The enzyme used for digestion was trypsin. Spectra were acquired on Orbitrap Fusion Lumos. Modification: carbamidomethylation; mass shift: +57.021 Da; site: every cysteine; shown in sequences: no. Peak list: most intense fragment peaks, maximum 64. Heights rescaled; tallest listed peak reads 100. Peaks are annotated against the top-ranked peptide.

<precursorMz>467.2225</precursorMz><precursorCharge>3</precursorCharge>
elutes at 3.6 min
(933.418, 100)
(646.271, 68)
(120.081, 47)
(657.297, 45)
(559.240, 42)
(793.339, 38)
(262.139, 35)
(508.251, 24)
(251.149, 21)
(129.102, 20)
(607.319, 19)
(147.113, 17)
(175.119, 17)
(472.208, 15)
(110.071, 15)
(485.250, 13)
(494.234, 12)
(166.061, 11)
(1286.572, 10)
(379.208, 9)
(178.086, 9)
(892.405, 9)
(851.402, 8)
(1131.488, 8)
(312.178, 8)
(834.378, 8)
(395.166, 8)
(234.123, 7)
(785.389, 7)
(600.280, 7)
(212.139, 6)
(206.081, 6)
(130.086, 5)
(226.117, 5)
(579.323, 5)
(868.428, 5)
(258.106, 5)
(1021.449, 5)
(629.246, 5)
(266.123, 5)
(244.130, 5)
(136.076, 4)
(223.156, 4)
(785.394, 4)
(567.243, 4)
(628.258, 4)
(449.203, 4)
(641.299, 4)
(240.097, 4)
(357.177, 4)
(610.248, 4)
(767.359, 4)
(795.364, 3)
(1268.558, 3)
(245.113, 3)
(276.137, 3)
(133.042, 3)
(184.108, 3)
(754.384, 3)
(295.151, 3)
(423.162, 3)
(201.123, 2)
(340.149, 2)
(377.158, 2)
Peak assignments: {"110.071": "immonium H", "120.081": "immonium F", "133.042": "immonium C(cam)", "175.119": "y1", "223.156": "a2", "240.097": "internal QE-H2O", "251.149": "b2", "258.106": "internal QE", "266.123": "internal HQ", "295.151": "y2-NH3", "312.178": "y2", "357.177": "internal QEV", "377.158": "internal HQE-H2O", "379.208": "b3", "395.166": "internal HQE", "472.208": "y3", "494.234": "internal HQEV", "508.251": "b4", "559.240": "y4", "579.323": "a5", "607.319": "b5", "628.258": "y5-H2O", "629.246": "y5-NH3", "646.271": "y5", "754.384": "b6", "793.339": "y6", "892.405": "y7", "1021.449": "y8", "1131.488": "y9-H2O", "1268.558": "y10-H2O", "1286.572": "y10"}
Suggested sequence: IHQEVFSSCHR (almost certain, 99%)
Theoretical neutral mass: 1398.6463 Da
Intensity explained: 54%
Bonds covered: 10 of 10
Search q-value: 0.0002
Precursor neutral mass: 1398.646 Da
Residues whose order the peaks leave open: none